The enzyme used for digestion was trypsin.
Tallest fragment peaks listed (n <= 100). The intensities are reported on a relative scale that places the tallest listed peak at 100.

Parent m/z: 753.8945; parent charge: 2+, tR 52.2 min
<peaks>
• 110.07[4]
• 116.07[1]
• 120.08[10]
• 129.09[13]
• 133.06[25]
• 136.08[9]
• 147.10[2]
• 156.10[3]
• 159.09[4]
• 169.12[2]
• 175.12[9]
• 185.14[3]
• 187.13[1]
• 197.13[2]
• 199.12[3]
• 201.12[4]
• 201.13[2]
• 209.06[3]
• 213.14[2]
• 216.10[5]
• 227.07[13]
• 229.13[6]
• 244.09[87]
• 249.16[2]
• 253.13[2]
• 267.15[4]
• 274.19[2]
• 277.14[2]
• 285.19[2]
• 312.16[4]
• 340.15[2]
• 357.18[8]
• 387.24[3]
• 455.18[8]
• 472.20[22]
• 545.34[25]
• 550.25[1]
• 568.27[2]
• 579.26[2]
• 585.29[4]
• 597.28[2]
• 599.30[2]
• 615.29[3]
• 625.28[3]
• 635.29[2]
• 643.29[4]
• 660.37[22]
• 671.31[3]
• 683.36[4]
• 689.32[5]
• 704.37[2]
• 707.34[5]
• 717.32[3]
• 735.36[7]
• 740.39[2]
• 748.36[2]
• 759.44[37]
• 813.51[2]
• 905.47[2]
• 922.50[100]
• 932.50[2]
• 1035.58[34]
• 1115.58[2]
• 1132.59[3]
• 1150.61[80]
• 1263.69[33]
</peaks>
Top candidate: DQIDIYVDSALVR (near certain)
Modified residues: none | Theoretical neutral mass: 1505.7726 Da | Mass error: +1.2 ppm | Matched intensity: 74% | Precursor neutral mass: 1505.774 Da
Annotated peaks: 922.50 (y(8)), 244.09 (b(2)), 1150.61 (y(10)), 759.44 (y(7)), 1035.58 (y(9)), 1263.69 (y(11)), 545.34 (y(5)), 472.20 (b(4)), 660.37 (y(6)), 175.12 (y(1)), 136.08 (imm(Y)), 357.18 (b(3)), 455.18 (b(4)-NH3), 216.10 (a(2)), 585.29 (b(5)), 1132.59 (y(10)-H2O), 340.15 (b(3)-NH3), 748.36 (b(6)), 905.47 (y(8)-NH3), 274.19 (y(2)), 568.27 (b(5)-NH3)